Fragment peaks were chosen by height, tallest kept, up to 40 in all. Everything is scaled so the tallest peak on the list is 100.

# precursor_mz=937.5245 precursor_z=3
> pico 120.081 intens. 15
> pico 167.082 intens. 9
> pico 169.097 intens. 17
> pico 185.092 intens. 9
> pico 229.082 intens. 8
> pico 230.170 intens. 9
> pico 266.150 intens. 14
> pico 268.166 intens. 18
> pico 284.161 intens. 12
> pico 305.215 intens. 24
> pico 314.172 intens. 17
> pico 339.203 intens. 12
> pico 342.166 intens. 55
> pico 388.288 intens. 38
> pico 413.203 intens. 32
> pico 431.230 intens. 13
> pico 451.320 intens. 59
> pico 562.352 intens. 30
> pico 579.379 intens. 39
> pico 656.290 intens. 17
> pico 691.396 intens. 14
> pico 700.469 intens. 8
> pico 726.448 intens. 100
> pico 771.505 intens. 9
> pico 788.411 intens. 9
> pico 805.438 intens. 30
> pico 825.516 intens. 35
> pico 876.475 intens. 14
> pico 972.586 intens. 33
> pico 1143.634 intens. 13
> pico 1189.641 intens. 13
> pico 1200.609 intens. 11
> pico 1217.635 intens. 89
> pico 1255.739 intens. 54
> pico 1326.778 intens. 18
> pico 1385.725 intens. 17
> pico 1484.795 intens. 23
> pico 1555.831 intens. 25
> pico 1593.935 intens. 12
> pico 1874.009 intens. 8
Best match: (ac)-ADLANEEK(tmtpro)PAVAPSVFVFQK(tmtpro), probability 0.99
Modified residues: acetylation on the N-terminus, a TMTpro tag on K8 and a TMTpro tag on K20
Formula: C117[13C]14H206N26[15N]4O37
Precursor error: +0.2 ppm
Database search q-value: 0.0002
Neutral mass: 2809.552 Da
Fragment assignments:
m/z 120.081: F immonium
m/z 167.082: internal PS-H2O
m/z 169.097: internal PA
m/z 185.092: internal PS
m/z 229.082: b2
m/z 266.150: internal PSV-H2O
m/z 268.166: internal PAV
m/z 284.161: internal PSV
m/z 305.215: cleaved tag
m/z 314.172: a3
m/z 339.203: internal PAVA
m/z 342.166: b3
m/z 413.203: b4
m/z 431.230: internal PSVF
m/z 451.320: y1
m/z 562.352: y2-NH3
m/z 579.379: y2
m/z 656.290: b6
m/z 691.396: internal EEK(tmtpro)
m/z 700.469: internal K(tmtpro)PAV
m/z 726.448: y3
m/z 805.438: internal NEEK(tmtpro)
m/z 825.516: y4
m/z 972.586: y5
m/z 1189.641: a8
m/z 1200.609: b8-NH3
m/z 1217.635: b8
m/z 1255.739: y8
m/z 1326.778: y9
m/z 1385.725: b10
m/z 1484.795: b11
m/z 1555.831: b12
m/z 1593.935: y12

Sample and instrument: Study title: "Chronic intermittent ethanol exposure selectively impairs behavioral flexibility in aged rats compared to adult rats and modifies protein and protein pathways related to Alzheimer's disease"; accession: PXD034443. Sample species: Rattus norvegicus. Peptides were generated by digestion with trypsin. Measurements were performed with Q Exactive HF as the instrument.